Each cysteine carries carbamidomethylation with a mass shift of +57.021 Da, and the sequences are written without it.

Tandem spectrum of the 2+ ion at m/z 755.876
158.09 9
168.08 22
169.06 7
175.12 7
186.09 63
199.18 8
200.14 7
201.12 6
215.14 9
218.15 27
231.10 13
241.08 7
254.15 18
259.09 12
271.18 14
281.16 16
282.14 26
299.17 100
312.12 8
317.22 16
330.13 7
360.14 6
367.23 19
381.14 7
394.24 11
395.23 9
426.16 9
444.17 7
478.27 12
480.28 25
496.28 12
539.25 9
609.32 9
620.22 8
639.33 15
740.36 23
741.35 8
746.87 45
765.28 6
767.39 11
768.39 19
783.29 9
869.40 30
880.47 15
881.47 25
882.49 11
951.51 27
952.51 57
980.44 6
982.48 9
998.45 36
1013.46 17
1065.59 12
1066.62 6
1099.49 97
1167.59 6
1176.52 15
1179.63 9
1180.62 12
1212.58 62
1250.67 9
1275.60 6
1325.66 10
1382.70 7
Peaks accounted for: 218.15 (y2), 317.22 (y3), 480.28 (y4), 609.32 (y5), 740.36 (y6), 869.40 (y7), 998.45 (y8), 1099.49 (y9), 1212.58 (y10), 1325.66 (y11), 186.09 (b2), 299.17 (b3), 200.14 (y2-H2O), 201.12 (y2-NH3), 980.44 (y8-H2O), 168.08 (b2-H2O), 169.06 (b2-NH3), 281.16 (b3-H2O), 282.14 (b3-NH3), 394.24 (b4-H2O), 395.23 (b4-NH3), 496.28 (b5-NH3), 1013.46 (b9-H2O), 1176.52 (b10-H2O), 158.09 (a2), 271.18 (a3), 746.87 (p-H2O 2+), 215.14 (internal IT), 231.10 (internal TE), 241.08 (internal EE-H2O), 259.09 (internal EE), 360.14 (internal TEE)
Proposed sequence: QGIITEEMEYVAK
ID confidence: 99%
Modifications: none
Calculated mass: 1509.7385 Da
Intensity explained: 66%
Cleavages seen: 10 of 12
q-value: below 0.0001
Neutral mass: 1509.737 Da
Residues the ladder does not order: Q1-G2, A12-K13

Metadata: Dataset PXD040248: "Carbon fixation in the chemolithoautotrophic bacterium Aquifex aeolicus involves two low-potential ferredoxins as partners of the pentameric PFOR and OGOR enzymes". The sample was prepared from Aquifex aeolicus. Sample conditions: strain: VF5; material: cells; medium: SME mineral medium with thiosulfate under H2/CO2; time: late exponential phase; extract: total protein extract (5% SDS), S-Trap digestion. Proteolytic enzyme: trypsin. Instrument = Q Exactive; fragmentation = HCD.